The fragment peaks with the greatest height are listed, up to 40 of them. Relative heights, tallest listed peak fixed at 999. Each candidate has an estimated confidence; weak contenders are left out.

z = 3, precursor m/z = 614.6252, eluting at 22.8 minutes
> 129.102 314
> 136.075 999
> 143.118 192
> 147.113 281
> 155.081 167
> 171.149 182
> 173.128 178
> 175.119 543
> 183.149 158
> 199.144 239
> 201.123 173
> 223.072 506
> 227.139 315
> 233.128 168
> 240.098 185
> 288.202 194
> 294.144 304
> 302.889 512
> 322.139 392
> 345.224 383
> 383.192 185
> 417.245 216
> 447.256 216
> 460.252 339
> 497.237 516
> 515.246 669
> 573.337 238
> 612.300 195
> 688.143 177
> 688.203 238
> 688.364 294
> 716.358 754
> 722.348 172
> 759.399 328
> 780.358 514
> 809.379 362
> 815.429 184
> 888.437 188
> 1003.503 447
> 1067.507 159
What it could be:
1) (+26)-ISSSNPYSTVTM(ox)DELR (90%)
Modified residues: an acetaldehyde adduct on the N-terminus and oxidation on M12
Theoretical neutral mass: 1840.8513 Da
Explained intensity: 48%
Bond coverage: 8 of 15
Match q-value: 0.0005
Protein match: Alpha-actinin-2 (Actn2, Q9JI91)
Protein positions: 593-608
Organism: Mus musculus
Measured neutral mass: 1840.854 Da
Peaks accounted for: Imm-Y (136.075) | y(1) (175.119) | a(2) (199.144) | b(2) (227.139) | y(2) (288.202) | b(4)-H2O (383.192) | y(3) (417.245) | b(5)-H2O (497.237) | b(5) (515.246) | b(6) (612.300) | y(6)-CH4SO (716.358) | y(6) (780.358) | y(7)-CH4SO (815.429) | y(9)-CH4SO (1003.503) | y(9) (1067.507)

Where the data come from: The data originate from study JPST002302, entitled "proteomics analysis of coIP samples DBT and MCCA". The sample was sourced from Mus musculus. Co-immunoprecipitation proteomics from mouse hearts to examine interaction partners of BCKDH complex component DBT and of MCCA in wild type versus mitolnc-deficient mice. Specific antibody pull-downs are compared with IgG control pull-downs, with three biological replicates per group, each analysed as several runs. Conditions of this sample: treatment: IgG control pull-down. Peptides were produced with trypsin as the protease. The instrument was Q Exactive, and the fragmentation method was HCD.